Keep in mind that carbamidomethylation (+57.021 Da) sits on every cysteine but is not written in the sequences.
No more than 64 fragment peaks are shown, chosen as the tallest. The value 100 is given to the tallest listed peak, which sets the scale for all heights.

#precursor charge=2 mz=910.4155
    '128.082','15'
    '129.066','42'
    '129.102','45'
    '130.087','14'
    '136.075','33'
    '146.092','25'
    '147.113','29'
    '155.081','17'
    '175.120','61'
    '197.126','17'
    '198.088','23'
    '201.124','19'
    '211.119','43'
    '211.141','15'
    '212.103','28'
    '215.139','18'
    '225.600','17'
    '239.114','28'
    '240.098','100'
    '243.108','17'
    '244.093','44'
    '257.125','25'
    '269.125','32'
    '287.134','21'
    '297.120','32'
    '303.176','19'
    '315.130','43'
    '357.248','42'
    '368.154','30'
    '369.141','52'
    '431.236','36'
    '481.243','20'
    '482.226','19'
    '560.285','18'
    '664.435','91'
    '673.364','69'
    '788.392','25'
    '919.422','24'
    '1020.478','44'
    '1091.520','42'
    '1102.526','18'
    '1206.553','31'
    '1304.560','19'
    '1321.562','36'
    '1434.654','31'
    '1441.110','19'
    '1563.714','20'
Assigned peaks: y1 175.120, b2-H2O 239.114, b2-NH3 240.098, b2 257.125, y2 303.176, b3-H2O 368.154, b3-NH3 369.141, y3 431.236, b4-H2O 481.243, b4-NH3 482.226, y4 560.285, y5 673.364, y6 788.392, y7 919.422, y8 1020.478, y9 1091.520, y10 1206.553, y11-NH3 1304.560, y11 1321.562, y12 1434.654, y13 1563.714
Top hit: QQELDDATMDLEQQR
Chance of being right: 0.99
Modified residues: none
Chemical formula: C72H118N22O31S
Calculated mass: 1818.8054 Da
Precursor error: +6.1 ppm
Intensity explained: 50%
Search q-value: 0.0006
From protein: Myosin-14 (MYH14, Q7Z406)
Organism: Homo sapiens
Precursor neutral mass: 1818.816 Da
Residues the ladder does not order: none

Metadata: The sample was prepared from Homo sapiens. Recorded for this sample: strain: MDA-MB-468; material: cell lysate; extract: anti-Flag immunopurification, on-bead digest. enzyme=trypsin. Fragmentation: HCD; instrument: Q Exactive Plus.